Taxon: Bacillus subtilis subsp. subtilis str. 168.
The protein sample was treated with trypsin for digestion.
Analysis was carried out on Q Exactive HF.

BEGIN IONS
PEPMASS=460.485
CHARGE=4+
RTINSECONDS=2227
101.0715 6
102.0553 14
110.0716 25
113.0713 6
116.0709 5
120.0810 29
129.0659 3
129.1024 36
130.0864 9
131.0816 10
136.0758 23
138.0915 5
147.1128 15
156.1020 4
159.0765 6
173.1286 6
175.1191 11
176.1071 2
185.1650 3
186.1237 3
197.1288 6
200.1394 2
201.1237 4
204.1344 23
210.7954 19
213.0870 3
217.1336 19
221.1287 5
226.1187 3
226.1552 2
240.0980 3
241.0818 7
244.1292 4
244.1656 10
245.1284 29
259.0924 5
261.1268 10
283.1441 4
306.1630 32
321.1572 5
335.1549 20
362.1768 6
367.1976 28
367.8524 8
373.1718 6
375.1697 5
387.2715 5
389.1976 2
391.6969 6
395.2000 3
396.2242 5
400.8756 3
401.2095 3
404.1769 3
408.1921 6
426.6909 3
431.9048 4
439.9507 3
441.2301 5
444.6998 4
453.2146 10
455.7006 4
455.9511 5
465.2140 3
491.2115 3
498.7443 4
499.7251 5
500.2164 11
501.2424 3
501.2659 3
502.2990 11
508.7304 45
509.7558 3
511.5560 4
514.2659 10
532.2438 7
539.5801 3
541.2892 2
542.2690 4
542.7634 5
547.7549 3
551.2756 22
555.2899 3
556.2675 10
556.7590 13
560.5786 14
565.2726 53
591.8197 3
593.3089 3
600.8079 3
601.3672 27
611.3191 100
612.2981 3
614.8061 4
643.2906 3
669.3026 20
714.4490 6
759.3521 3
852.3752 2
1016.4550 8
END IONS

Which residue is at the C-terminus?
Lysine (K).

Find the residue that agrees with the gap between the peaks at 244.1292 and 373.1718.
Spacing 129.0426 -> glutamate (E), residue mass 129.0426.

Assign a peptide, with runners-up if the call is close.
KDEKEEEQIVPFYGK
ID confidence: confident, 99%
Alternatives: -

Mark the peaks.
{"101.0715": "imm(Q)", "102.0553": "imm(E)", "120.0810": "imm(F)", "129.1024": "y1-H2O", "130.0864": "y1-NH3", "136.0758": "imm(Y)", "147.1128": "y1", "186.1237": "y2-H2O", "197.1288": "int. VP", "204.1344": "y2", "217.1336": "int. PF-CO", "226.1187": "b2-H2O", "241.0818": "int. EE-H2O", "244.1292": "b2", "245.1284": "int. PF", "259.0924": "int. EE", "306.1630": "y5^2", "367.1976": "y3", "373.1718": "b3", "408.1921": "int. PFY", "444.6998": "b7^2", "465.2140": "int. PFYG", "499.7251": "b8-H2O^2", "500.2164": "b8-NH3^2", "501.2659": "b4", "508.7304": "b8^2", "514.2659": "y4", "556.2675": "b9-H2O^2", "556.7590": "b9-NH3^2", "565.2726": "b9^2", "611.3191": "y5", "612.2981": "b5-H2O", "614.8061": "b10^2", "759.3521": "b6", "1016.4550": "b8"}